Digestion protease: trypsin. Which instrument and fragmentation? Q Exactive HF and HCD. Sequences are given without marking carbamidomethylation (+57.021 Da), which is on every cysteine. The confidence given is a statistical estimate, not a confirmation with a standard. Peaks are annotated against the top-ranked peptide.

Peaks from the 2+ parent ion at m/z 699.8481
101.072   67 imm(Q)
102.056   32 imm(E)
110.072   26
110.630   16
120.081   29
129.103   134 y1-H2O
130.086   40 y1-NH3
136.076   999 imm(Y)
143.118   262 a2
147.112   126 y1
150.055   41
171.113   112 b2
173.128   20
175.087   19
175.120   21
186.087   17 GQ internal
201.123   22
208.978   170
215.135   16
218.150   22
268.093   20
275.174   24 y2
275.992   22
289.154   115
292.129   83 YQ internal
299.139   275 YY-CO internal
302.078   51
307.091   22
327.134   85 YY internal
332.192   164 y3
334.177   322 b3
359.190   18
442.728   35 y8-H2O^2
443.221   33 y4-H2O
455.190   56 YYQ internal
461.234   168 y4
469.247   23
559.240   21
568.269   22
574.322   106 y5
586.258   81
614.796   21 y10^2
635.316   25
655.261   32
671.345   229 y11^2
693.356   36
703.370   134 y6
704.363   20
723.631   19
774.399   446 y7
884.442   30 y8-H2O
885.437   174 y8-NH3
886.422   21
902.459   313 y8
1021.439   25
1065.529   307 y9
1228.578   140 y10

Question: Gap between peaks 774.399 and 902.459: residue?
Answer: A residue mass of 128.059, that of glutamine (Q), matches the observed gap of 128.060.

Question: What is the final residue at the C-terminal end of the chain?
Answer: K, that is, lysine.

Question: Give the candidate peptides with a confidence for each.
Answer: GIYYQAEIEGQK - 0.99